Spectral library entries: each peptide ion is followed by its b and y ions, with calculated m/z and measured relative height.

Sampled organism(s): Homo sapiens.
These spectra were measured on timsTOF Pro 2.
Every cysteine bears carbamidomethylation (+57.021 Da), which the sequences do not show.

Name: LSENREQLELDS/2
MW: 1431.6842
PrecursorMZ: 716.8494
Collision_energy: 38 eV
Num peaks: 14
221.077 74 y2
334.161 49 y3
600.310 49 b5
729.353 57 b6
833.389 7 y7
857.411 39 b7
970.495 95 b8
989.490 40 y8
1099.538 100 b9
1103.533 48 y9
1212.622 26 b10
1232.575 50 y10
1319.607 37 y11
1327.649 8 b11

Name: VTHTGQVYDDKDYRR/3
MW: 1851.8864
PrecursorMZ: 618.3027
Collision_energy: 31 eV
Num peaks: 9
338.182 41 b3
369.206 53 y5^2
426.720 49 y6^2
707.839 63 y11^2
758.363 39 y12^2
826.892 100 y13^2
1001.469 23 b9
1116.496 18 b10
1244.591 26 b11

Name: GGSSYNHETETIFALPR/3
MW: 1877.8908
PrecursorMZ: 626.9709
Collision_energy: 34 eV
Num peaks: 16
302.184 93 y5^2
358.726 7 y6^2
385.256 55 y3
456.293 72 y4
603.361 100 y5
703.279 63 b7
714.367 27 y12^2
716.445 59 y6
817.493 53 y7
832.322 7 b8
933.370 33 b9
1047.583 44 y9
1062.412 74 b10
1163.460 33 b11
1176.626 31 y10
1276.544 38 b12

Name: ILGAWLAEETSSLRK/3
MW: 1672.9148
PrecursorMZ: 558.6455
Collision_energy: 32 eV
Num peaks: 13
503.330 38 y4
510.770 40 y9^2
541.313 45 b5
567.312 100 y10^2
590.362 41 y5
660.351 50 y11^2
691.410 55 y6
724.381 65 y13^2
780.923 48 y14^2
820.452 46 y7
949.495 52 y8
1020.532 35 y9
1133.616 54 y10

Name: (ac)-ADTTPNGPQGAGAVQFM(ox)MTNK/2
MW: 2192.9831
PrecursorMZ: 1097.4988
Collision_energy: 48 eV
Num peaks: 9
431.177 98 b4
528.230 100 b5
699.294 62 b7
787.348 56 y6
915.406 74 y7
1085.512 10 y9
1142.533 63 y10
1270.592 49 y12
1554.718 57 b16

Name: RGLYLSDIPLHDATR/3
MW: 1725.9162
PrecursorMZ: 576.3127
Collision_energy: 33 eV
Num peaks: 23
300.148 42 y5^2
302.184 39 b5^2
347.204 35 y3
405.217 37 y7^2
461.759 33 y8^2
462.231 43 y4
490.277 26 b4
519.272 36 y9^2
599.290 69 y5
603.361 19 b5
619.330 26 y11^2
690.393 11 b6
712.374 25 y6
776.910 55 b14^2
785.915 30 y14^2
805.420 100 b7
809.426 88 y7
918.504 16 b8
922.510 30 y8
1037.537 25 y9
1124.569 5 y10
1128.641 32 b10
1237.654 5 y11

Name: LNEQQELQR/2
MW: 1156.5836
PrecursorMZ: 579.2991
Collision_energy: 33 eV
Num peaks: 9
303.178 87 y2
357.177 66 b3
416.262 86 y3
545.304 63 y4
673.363 77 y5
742.337 55 b6
801.421 86 y6
930.464 100 y7
1044.507 30 y8

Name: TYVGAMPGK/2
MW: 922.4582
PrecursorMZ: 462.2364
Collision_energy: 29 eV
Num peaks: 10
204.134 28 y2
265.118 27 b2
301.187 51 y3
364.187 36 b3
432.228 20 y4
492.245 11 b5
503.265 30 y5
560.286 100 y6
659.354 70 y7
822.418 24 y8

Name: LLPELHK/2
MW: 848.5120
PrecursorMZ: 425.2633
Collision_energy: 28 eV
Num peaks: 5
284.172 21 y2
397.256 31 y3
526.298 22 y4
623.351 100 y5
736.435 21 y6

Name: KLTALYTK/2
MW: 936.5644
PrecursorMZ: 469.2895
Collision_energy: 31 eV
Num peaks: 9
248.160 85 y2
411.224 100 y3
414.271 89 b4
524.308 88 y4
527.355 74 b5
595.345 88 y5
696.393 58 y6
791.466 68 b7
809.477 98 y7

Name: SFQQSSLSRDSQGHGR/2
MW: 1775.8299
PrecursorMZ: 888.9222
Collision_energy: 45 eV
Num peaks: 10
232.140 68 y2
363.166 75 b3
369.199 100 y3
426.221 63 y4
491.225 67 b4
554.279 46 y5
641.311 16 y6
665.289 70 b6
756.338 34 y7
865.405 19 b8